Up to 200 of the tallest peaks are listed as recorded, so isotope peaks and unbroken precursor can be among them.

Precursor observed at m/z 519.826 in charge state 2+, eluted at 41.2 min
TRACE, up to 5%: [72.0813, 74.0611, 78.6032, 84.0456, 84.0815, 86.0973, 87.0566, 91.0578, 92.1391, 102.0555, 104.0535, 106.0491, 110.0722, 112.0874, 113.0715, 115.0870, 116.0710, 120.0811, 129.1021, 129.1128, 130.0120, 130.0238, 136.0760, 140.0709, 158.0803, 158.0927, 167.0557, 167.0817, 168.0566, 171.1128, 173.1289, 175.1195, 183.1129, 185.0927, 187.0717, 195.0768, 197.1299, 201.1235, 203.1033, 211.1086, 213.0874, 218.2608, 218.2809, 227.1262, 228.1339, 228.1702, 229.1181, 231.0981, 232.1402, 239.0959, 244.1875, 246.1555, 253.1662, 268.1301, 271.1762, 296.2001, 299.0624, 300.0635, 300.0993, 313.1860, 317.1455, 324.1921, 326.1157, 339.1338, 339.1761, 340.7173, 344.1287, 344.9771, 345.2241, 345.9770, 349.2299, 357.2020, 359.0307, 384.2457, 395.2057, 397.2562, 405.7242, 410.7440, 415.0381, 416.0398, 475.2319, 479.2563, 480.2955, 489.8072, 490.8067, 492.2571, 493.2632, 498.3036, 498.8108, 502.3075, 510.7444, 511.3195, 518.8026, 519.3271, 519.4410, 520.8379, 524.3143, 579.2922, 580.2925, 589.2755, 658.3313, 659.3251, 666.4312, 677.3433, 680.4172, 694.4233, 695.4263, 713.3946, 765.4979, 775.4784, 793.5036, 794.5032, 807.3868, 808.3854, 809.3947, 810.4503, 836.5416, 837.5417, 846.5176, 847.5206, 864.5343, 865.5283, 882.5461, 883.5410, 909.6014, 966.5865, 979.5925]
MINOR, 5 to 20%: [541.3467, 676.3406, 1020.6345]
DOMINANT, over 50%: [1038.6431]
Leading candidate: EVLRPVVAR
Confidence: 0.99
Runners-up: -
Modifications: none
Elemental formula: C46H83N15O12
Cleavages seen: 7 of 8
Protein match: Regulator of G-protein signaling 12 (RGS12, O14924)
Residues: 1058-1066
Taxon: Homo sapiens
Order not fixed by the main ion series: P5-V6
Peaks accounted for: imm V at 72.0813, imm E-H2O at 84.0456, imm L/I at 86.0973, a1 at 102.0555, imm R-NH3 at 112.0874, imm R at 129.1128, y1-NH3 at 158.0927, y1 at 175.1195, a2 at 201.1235, b2-H2O at 211.1086, b2 at 229.1181, y2 at 246.1555, y5^2 at 271.1762, b3-H2O at 324.1921, y6-NH3^2 at 340.7173, y3 at 345.2241, y6^2 at 349.2299, b7^2 at 397.2562, b4-H2O at 480.2955, b4 at 498.3036, precursor-NH3^2 at 511.3195, y5-NH3 at 524.3143, y5 at 541.3467, a6 at 666.4312, y6-NH3 at 680.4172, b6 at 694.4233, b6+i at 695.4263, a7 at 765.4979, b7-H2O at 775.4784, b7 at 793.5036, b7+i at 794.5032, a8 at 836.5416, a8+i at 837.5417, b8-H2O at 846.5176, b8-H2O+i at 847.5206, b8 at 864.5343, y8 at 909.6014, precursor at 1038.6431
Looks chimeric with: ETMPSPYGR [z=2] - b2 at 231.0981, y2 at 232.1402, y3 at 395.2057, y4 at 492.2571, y5 at 579.2922, y6 at 676.3406, y7 at 807.3868

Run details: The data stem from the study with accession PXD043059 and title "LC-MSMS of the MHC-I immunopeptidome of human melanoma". Species: Homo sapiens. Recorded for this sample: extract: MHC class I immunoprecipitated peptides. There was no protease digestion in this experiment. Instrument | orbitrap.